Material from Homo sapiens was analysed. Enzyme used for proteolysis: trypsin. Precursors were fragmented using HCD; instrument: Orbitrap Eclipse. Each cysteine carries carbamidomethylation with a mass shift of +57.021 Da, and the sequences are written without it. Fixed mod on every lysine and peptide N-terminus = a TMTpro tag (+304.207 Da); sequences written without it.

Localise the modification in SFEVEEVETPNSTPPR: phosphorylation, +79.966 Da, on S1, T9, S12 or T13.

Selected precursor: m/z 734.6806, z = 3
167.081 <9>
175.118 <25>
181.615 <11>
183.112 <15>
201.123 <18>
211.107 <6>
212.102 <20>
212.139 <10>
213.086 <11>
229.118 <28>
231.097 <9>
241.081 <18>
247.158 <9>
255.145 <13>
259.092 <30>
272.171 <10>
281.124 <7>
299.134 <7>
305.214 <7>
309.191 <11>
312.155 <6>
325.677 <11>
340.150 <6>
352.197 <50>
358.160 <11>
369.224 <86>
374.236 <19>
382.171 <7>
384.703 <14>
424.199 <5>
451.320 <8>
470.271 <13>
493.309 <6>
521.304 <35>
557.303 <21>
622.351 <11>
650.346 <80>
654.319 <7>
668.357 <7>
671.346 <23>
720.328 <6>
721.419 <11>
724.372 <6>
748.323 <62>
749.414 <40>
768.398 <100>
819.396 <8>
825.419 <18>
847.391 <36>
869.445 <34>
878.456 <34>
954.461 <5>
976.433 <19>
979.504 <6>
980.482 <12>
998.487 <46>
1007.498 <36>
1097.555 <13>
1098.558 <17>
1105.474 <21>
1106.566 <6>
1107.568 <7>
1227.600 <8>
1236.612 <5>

The residue carrying it is S1: S(ph)FEVEEVETPNSTPPR. The fragment evidence, b3 at 748.323, b4 at 847.391 and y9 at 998.487, agrees with S1 but not with T9. What is seen for b3 at 748.323, y7 at 768.398 and y9 at 998.487 fits S1 and does not fit S12. Take b3 at 748.323, y7 at 768.398 and y9 at 998.487: this evidence fits S1 and not T13.

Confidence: 99%
Labelled peaks: 175.118: y1, 201.123: int. EV-CO, 211.107: int. EV-H2O, 212.102: int. PN, 213.086: int. ET-H2O, 229.118: int. EV, 231.097: int. ET, 241.081: int. EE-H2O, 255.145: y2-NH3, 259.092: int. EE, 272.171: y2, 281.124: int. PNS-H2O, 299.134: int. PNS, 305.214: cleaved tag, 340.150: int. EVE-H2O, 352.197: y3-NH3, 358.160: int. EVE, 369.224: y3, 384.703: y7^2, 470.271: y4, 521.304: b2-H3PO4, 557.303: y5, 650.346: b3-H3PO4, 654.319: y6-NH3, 671.346: y6, 720.328: a3, 748.323: b3, 749.414: b4-H3PO4, 768.398: y7, 819.396: a4, 847.391: b4, 869.445: y8, 878.456: b5-H3PO4, 976.433: b5, 980.482: y9-H2O, 998.487: y9, 1007.498: b6-H3PO4, 1097.555: y10, 1098.558: y10+i, 1105.474: b6, 1106.566: b7-H3PO4, 1107.568: b7-H3PO4+i